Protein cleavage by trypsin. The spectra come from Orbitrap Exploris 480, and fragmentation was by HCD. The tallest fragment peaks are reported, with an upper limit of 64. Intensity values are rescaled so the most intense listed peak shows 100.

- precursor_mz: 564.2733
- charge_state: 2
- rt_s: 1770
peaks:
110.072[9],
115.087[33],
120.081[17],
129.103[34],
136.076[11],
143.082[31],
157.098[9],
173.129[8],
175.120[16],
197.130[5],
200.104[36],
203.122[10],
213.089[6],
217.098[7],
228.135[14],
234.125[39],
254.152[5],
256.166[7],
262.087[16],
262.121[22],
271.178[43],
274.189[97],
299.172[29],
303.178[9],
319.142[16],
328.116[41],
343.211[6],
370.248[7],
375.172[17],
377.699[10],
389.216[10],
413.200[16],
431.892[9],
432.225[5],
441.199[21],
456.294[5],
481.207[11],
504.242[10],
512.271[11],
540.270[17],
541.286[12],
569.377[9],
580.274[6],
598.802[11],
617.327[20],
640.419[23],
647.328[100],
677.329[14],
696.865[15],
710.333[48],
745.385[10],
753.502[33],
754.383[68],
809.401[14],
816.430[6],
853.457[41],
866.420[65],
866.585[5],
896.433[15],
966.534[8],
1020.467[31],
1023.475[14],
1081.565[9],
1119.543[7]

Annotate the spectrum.
ion	m/z
y1	175.120
y2	303.178
y3	432.225
y5	710.333
y6	809.401
y7	866.420
b2	262.121
b3	319.142
a2	234.125
imm F	120.081

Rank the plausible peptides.
NFGVFMEQR (confidence 99%)

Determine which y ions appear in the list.
y1, y2, y3, y5, y6 and y7.

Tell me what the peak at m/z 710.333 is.
Identity of m/z 710.333: y5 - the last 5 residues (FMEQR), charge 1+.

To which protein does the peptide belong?
Uncharacterized protein (DVU_2460, Q728Z2, Nitratidesulfovibrio vulgaris), residues 62 to 70.

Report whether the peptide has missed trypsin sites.
No missed sites.